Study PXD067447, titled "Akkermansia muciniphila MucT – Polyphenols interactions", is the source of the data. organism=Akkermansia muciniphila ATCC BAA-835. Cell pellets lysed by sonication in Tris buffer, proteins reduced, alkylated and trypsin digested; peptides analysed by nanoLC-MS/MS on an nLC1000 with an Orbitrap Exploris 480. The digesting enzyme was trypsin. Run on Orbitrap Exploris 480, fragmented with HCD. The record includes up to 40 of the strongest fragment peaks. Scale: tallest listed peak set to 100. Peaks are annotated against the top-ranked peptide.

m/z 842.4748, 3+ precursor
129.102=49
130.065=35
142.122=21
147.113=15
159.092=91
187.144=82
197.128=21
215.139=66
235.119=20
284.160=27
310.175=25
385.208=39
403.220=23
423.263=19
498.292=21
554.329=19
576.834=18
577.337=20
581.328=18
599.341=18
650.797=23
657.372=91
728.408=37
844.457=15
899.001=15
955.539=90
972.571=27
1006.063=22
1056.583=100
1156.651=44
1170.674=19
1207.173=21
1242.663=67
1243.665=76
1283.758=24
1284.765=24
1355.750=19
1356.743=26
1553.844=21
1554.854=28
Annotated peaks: y1 +K = 147.113; y2 +Y = 310.175; y3 +L = 423.263; y5 +PH = 657.372; y6 +A = 728.408; y8 +LN = 955.539; y9 +T = 1056.583; y10 +W = 1242.663; y11 +L = 1355.750; y13 +PT = 1553.844; b2 +IT = 215.139; b4 +ST = 403.220; b9 = 972.571; b11 +PT = 1170.674; b12 +L = 1283.758; y1-H2O = 129.102; b2-H2O = 197.128; b3-H2O = 284.160; b4-H2O = 385.208; b5-H2O = 498.292; b6-H2O = 599.341; b11-H2O++ = 576.834; a2 = 187.144; internal-PH = 235.119; immonium W = 159.092; b11-H2O++ isotope = 577.337; y10 isotope = 1243.665; b12 isotope = 1284.765; y11 isotope = 1356.743; y13 isotope = 1554.854
Peptide: ITSTLTLKNPTLWTLNAPHLYK (near certain, 99%)
Mods: none | Elemental formula: C118H189N29O32 | Theoretical neutral mass: 2524.4053 Da | Precursor error: -1.1 ppm | Intensity explained: 84% | Protein: Glycoside hydrolase family 2 sugar binding (Amuc_0290, B2UMS6) | Location: 405-426 | Measured neutral mass: 2524.403 Da